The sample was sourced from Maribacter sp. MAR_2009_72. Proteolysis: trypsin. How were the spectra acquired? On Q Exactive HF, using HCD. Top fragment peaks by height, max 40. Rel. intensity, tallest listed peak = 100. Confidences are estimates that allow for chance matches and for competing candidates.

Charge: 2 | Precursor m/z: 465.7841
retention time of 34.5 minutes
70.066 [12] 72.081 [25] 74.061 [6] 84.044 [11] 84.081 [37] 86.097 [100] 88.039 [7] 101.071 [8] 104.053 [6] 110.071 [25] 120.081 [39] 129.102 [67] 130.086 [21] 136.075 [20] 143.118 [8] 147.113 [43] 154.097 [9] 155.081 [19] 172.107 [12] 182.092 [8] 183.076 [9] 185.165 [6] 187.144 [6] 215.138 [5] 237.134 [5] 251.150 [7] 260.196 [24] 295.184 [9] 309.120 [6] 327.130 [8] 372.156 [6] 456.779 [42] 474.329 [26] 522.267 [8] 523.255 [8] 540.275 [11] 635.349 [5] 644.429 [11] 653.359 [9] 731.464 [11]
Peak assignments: [(74.061, "immonium T"), (84.044, "immonium Q-NH3"), (84.081, "immonium K-NH3"), (86.097, "immonium L/I"), (101.071, "a1"), (129.102, "y1-H2O"), (130.086, "y1-NH3"), (147.113, "y1"), (172.107, "a2"), (182.092, "b2-H2O"), (183.076, "b2-NH3"), (187.144, "int. IT-CO"), (215.138, "int. IT"), (260.196, "y2"), (327.130, "b4-NH3"), (456.779, "precursor-H2O++"), (474.329, "y4"), (540.275, "b6-H2O"), (644.429, "y6"), (653.359, "b7-H2O"), (731.464, "y7")]
Best hit: QASGITILK
Estimated probability: 99%
Competing matches: none
Modifications: none
Theoretical neutral mass: 929.5546 Da
Share of listed intensity explained: 67%
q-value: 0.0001
Neutral mass: 929.554 Da
Order taken from the database: Q1-A2, G4-I5, T6-I7